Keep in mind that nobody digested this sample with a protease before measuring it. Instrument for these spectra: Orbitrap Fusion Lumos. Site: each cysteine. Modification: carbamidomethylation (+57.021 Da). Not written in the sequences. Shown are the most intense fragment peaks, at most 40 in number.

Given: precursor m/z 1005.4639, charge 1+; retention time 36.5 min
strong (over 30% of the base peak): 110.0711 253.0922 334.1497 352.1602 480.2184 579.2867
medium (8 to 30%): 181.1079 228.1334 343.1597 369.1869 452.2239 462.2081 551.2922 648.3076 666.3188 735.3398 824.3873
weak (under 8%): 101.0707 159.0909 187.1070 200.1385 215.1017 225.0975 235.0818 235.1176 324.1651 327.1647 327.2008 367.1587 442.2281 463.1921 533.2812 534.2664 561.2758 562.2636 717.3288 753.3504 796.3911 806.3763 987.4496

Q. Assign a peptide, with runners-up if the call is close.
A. HDVQVSSAY
P(correct): 99%
Other candidates: none in contention

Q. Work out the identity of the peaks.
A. Q immonium at 101.07, H immonium at 110.07, int. VS at 187.11, int. VQ-CO at 200.14, int. DV at 215.10, a2 at 225.10, int. VQ at 228.13, b2 at 253.09, a3 at 324.17, int. VQV at 327.20, int. DVQ at 343.16, b3 at 352.16, int. DVQV at 442.23, a4 at 452.22, b4-H2O at 462.21, b4-NH3 at 463.19, b4 at 480.22, a5 at 551.29, b5-H2O at 561.28, b5-NH3 at 562.26, b5 at 579.29, b6-H2O at 648.31, b6 at 666.32, b7-H2O at 735.34, b7 at 753.35, a8 at 796.39, b8-H2O at 806.38, b8 at 824.39, prec-H2O at 987.45

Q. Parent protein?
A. Tumor protein D54 (TPD52L2, O43399, Homo sapiens), residues 98 to 106.

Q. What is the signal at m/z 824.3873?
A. What appears at m/z 824.3873 is b8, namely the first 8 residues (HDVQVSSA), charge 1+.

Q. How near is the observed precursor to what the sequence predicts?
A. The error is +0.3 ppm relative to the theoretical m/z of 1005.4636.